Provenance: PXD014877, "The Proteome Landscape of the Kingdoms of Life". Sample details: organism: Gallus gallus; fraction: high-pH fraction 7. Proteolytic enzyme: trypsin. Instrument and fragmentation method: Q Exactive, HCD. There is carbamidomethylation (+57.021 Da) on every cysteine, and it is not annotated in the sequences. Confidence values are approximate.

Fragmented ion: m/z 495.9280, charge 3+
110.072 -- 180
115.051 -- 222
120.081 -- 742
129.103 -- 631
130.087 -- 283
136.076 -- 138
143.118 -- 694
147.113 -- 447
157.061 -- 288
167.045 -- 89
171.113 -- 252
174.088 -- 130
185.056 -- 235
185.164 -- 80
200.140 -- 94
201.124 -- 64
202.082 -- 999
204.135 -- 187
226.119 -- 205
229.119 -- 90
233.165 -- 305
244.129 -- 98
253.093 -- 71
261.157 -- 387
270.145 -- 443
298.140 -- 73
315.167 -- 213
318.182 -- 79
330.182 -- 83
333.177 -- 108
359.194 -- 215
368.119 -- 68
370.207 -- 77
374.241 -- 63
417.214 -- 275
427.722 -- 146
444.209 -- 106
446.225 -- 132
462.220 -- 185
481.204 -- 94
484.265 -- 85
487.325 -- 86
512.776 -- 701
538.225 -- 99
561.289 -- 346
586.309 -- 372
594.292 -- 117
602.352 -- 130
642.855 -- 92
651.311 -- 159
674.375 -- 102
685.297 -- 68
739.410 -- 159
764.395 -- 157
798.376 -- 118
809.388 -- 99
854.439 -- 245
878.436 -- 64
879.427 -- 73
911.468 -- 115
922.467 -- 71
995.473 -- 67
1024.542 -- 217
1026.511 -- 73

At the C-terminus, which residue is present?
K = lysine.

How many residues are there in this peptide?
Length: 13 residues.

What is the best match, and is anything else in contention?
SNLFGIDHDLLNK
Est. probability: 0.99

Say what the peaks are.
147.11  y1
261.16  y2
374.24  y3
487.33  y4
602.35  y5
739.41  y6
370.21  y6 2+
854.44  y7
427.72  y7 2+
484.27  y8 2+
1024.54  y9
512.78  y9 2+
586.31  y10 2+
642.86  y11 2+
202.08  b2
315.17  b3
129.10  y1-H2O
130.09  y1-NH3
244.13  y2-NH3
185.06  b2-NH3
298.14  b3-NH3
174.09  a2
143.12  int(GI-CO)
171.11  int(GI)
201.12  int(ID-CO)
229.12  int(ID)
253.09  int(DH)
318.18  int(LFG)
368.12  int(DHD)
481.20  int(IDHD)
110.07  immonium H
120.08  immonium F

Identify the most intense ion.
At m/z 202.082 the ion is b2, which denotes the first 2 residues (SN), charge 1+.

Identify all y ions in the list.
y1, y2, y3, y4, y5, y6, y7, y8, y9, y10 and y11.